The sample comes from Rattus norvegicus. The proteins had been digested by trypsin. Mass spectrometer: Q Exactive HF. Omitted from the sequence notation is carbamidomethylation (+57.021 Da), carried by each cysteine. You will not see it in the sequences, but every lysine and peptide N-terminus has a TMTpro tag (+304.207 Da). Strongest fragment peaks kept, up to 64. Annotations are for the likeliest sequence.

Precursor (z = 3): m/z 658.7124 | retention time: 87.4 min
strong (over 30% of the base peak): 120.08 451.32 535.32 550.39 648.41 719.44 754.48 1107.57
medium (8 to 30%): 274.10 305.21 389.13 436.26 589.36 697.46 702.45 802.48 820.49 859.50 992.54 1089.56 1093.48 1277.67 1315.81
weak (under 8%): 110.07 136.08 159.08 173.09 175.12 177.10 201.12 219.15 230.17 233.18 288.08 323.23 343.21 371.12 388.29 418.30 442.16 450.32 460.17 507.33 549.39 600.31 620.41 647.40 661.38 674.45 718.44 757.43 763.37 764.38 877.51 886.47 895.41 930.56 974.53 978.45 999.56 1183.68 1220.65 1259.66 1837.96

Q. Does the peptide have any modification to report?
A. None.

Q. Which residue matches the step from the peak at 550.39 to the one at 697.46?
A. The spacing of 147.07 matches phenylalanine (F), whose residue mass is 147.07.

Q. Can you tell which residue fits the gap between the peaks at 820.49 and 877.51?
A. That is a gap of 57.02, so it matches glycine (G) (residue mass 57.02).

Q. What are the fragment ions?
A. y1 +K at 451.32, y2 +V at 550.39, y3 +F at 697.46, y4 +G at 754.48, b1 +M at 436.26, b2 +V at 535.32, b3 +L at 648.41, b4 +A at 719.44, b5 +T at 820.49, b6 +G at 877.51, b7 +D at 992.54, b8 +D at 1107.57, b9 +L at 1220.65, b10 +G at 1277.67, b5-H2O at 802.48, b6-H2O at 859.50, b7-H2O at 974.53, b8-H2O at 1089.56, b10-H2O at 1259.66, a2 at 507.33, a3 at 620.41, int TG at 159.08, int AT at 173.09, int TGD at 274.10, int GDD at 288.08, int TGDD at 389.13, F immonium at 120.08, intact tag at 305.21

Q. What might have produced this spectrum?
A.
#1 MVLATGDDLGFVK	very high
Likely also present: LGNLLDM(ox)MYQEPAR (3+), giving y1 at 175.12, y3 at 343.21, b3 at 589.36, y5 at 600.31, b4 at 702.45, y6 at 763.37, b6 at 930.56